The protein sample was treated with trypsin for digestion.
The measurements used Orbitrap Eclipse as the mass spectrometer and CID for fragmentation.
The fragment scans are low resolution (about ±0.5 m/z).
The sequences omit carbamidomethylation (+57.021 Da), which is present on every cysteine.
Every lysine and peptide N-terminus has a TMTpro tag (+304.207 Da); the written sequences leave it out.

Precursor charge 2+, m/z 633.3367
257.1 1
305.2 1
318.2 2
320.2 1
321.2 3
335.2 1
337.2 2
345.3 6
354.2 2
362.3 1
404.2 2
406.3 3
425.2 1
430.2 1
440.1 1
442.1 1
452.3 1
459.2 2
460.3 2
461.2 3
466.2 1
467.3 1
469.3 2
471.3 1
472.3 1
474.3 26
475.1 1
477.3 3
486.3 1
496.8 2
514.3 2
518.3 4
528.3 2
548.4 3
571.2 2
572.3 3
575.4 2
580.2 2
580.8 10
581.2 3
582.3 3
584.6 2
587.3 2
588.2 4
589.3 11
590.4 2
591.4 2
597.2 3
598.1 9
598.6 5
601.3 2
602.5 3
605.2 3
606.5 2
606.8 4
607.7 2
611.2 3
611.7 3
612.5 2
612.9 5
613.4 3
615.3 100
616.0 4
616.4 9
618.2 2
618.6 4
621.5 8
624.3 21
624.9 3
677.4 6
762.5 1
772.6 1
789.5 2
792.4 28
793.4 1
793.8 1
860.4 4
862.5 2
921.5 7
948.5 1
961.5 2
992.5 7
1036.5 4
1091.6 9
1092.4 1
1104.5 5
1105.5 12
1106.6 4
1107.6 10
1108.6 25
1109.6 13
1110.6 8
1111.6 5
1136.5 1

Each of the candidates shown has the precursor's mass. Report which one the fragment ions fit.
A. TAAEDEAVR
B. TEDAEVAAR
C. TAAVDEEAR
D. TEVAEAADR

A.

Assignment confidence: confident
Identified fragments:
- 345.3: y3
- 406.3: b1
- 474.3: y4
- 477.3: b2
- 548.4: b3
- 572.3: y5-17
- 589.3: y5
- 590.4: y5 isotope
- 624.3: precursor-18^2+
- 677.4: b4
- 789.5: y7
- 792.4: b5
- 793.4: b5 isotope
- 860.4: y8
- 921.5: b6
- 992.5: b7
- 1091.6: b8
- 1092.4: b8 isotope